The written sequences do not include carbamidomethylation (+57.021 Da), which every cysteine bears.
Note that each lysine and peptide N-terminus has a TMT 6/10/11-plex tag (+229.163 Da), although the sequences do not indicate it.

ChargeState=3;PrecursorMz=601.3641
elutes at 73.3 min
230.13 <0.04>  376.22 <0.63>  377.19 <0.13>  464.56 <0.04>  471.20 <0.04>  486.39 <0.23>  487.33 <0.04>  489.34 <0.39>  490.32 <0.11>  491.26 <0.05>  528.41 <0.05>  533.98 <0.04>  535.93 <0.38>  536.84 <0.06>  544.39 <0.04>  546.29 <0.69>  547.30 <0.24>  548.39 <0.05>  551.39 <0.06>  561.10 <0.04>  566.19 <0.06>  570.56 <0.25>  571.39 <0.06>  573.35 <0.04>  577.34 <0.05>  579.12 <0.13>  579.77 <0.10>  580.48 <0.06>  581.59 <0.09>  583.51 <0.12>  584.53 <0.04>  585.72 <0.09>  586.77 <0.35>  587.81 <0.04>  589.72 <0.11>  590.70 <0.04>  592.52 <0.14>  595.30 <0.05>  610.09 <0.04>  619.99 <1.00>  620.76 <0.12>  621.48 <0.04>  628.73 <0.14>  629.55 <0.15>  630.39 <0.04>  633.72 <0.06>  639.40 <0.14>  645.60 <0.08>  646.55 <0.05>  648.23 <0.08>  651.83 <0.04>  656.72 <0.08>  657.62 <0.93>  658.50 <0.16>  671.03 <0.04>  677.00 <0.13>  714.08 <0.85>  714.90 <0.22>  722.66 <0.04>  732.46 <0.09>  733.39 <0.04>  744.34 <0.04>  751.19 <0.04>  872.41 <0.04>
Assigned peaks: b10-H2O^2 (619.99), b11^2 (657.62), b12^2 (714.08), y3 or a3 (546.29), y1 (376.22), y2 (489.34), b8^2 (535.93), y9^2 (586.77), b9-H2O^2 (570.56), b7^2 (486.39), b10^2 (628.73), y1 13C (377.19), b9^2 (579.12), y2 13C (490.32), y5 (732.46), y4 (645.60), b6 (872.41), b5 (744.34), y5 13C (733.39)
Call: CSPGIQVVSVGIK - 0.99
Modifications: only the fixed ones | Chemical formula: C74[13C]8H142N18[15N]2O22S | Bonds covered: 9 of 12 | Protein: Collagen alpha-1(VI) chain (COL6A1, P12109) | Organism: Homo sapiens | Precursor neutral mass: 1801.070 Da

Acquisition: The sample was obtained from Homo sapiens. Sample conditions: material: formalin-fixed paraffin-embedded tumour tissue; clinical group: soft tissue sarcoma; mixed: 10 sarcoma patient samples plus pooled reference; fraction: high-pH fraction 04. The protease used was trypsin. The spectra come from Orbitrap Fusion Lumos, and fragmentation was by CID. The fragment scans are low resolution (about ±0.5 m/z).